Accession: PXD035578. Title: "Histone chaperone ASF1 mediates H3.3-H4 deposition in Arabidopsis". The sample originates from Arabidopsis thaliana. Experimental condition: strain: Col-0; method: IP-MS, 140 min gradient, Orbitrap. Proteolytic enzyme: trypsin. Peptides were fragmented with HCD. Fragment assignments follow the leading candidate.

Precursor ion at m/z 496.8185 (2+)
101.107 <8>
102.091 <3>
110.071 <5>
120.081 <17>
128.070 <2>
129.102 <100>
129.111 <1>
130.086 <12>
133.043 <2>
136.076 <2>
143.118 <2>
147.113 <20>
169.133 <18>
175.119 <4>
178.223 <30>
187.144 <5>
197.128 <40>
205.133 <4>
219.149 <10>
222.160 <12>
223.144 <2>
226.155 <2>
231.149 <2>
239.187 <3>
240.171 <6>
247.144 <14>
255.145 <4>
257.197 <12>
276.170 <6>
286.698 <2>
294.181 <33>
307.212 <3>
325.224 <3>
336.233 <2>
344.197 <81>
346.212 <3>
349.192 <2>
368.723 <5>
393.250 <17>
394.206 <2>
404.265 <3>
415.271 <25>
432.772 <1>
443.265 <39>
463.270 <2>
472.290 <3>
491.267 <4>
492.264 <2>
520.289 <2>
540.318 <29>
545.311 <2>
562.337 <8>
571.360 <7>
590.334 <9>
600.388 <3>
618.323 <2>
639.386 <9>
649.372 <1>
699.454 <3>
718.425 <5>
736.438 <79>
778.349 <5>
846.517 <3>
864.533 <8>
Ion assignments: {"y1+": 147.11, "y2+": 294.18, "y3+": 393.25, "y4+": 540.32, "y5+": 639.39, "y6+": 736.44, "y6++": 368.72, "y7+": 864.53, "y7++": 432.77, "b2+": 257.20, "b5+": 600.39, "b6+": 699.45, "b7+": 846.52, "y1-H2O+": 129.10, "y1-NH3+": 130.09, "y2-H2O+": 276.17, "b2-H2O+": 239.19, "b2-NH3+": 240.17, "a1+": 101.11, "internal KPV": 325.22, "internal PVF": 344.20, "internal VFV": 346.21, "internal PVFV": 443.27, "internal KPVF": 472.29, "internal PVFVF": 590.33, "immonium F": 120.08}
Call: KKPVFVFK
Confidence: almost certain, 99%
PTMs: none | Molecular formula: C51H81N11O9 | Precursor error: +0.6 ppm | Intensity explained: 68% | Backbone bonds with an ion: 7 of 7 | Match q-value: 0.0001 | Stretches of unproven order: none